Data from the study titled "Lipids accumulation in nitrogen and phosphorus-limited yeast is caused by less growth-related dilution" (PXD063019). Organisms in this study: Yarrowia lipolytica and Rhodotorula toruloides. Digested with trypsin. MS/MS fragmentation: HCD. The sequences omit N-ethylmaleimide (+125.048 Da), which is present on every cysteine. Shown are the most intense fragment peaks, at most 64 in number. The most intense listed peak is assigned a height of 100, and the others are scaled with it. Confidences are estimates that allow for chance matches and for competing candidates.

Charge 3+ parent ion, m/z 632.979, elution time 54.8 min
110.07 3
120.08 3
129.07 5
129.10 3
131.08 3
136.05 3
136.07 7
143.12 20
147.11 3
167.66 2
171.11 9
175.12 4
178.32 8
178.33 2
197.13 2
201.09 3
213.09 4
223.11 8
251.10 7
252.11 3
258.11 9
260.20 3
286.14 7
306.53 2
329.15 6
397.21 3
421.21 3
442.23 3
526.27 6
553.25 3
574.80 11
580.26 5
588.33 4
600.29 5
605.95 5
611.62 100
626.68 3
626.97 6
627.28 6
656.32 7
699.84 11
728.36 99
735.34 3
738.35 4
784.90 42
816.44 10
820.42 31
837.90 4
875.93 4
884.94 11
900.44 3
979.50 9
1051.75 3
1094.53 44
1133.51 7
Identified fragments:
mz,ion
175.12,y1 +R
526.27,y8(2+)
574.80,y9(2+) +P
656.32,y10(2+) +Y
699.84,y11(2+) +S
728.36,y12(2+) +G
784.90,y13(2+) +L
820.42,y14(2+) +A
884.94,y15(2+) +E
129.07,b2 +GA
258.11,b3 +E
329.15,b4 +A
442.23,b5 +L
875.93,y15-H2O(2+)
143.12,internal-LG-CO
171.11,internal-LG
201.09,internal-AE
223.11,internal-SY-CO
251.10,internal-SY
421.21,internal-LGSY
136.07,Imm-Y
Plausible peptides:
1) GAEALGSYPYRPSLMER [almost certain]
Formula: C83H129N23O26S
Monoisotopic mass: 1895.9200 Da
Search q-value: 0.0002
Precursor neutral mass: 1895.915 Da
Order taken from the database: G1-A2, Y10-E16